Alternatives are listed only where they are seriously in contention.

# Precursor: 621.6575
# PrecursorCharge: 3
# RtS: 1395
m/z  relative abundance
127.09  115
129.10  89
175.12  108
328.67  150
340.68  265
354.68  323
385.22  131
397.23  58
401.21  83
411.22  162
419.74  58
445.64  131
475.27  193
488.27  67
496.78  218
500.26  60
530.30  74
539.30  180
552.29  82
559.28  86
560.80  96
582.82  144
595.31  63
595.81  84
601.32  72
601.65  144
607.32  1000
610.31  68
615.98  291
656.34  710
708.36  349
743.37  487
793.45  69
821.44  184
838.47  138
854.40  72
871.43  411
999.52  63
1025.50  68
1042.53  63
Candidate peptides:
1. IRDWHLK[Carbamyl]QSPASPER	99%
Mods: carbamylation on K7; Molecular formula: C81H127N27O24; Intensity explained: 61%; Cleavages seen: 9 of 14; Source protein: Keratin, type I cytoskeletal 13 (KRT13, P13646); Species: Homo sapiens; Measured neutral mass: 1861.951 Da; Residues the ladder does not order: I1-D3, W4-H5, A11-S12, P13-E14
Labelled peaks:
- 175.12: y1
- 401.21: y3
- 559.28: y5
- 656.34: y6
- 328.67: y6++
- 743.37: y7
- 871.43: y8
- 1042.53: y9
- 385.22: b3
- 708.36: b5
- 354.68: b5++
- 821.44: b6
- 411.22: b6++
- 496.78: b7++
- 560.80: b8++
- 854.40: y8-NH3
- 1025.50: y9-NH3
- 127.09: b2-NH3++
- 552.29: b8-NH3++
- 595.31: b9-H2O++
- 595.81: b9-NH3++
- 793.45: a6
- 615.98: precursor-NH3+++

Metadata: The sample comes from Homo sapiens. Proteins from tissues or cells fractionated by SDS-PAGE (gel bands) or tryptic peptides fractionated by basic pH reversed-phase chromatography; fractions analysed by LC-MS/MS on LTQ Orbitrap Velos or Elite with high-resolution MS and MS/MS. The sample: clinical group: histologically normal; time: adult; material: esophagus; extract: SDS-PAGE gel protein fractionation; method: gel fractionation, LTQ Orbitrap Velos; fraction: 17. Protease for the digest: trypsin. The peptide ions were fragmented by HCD.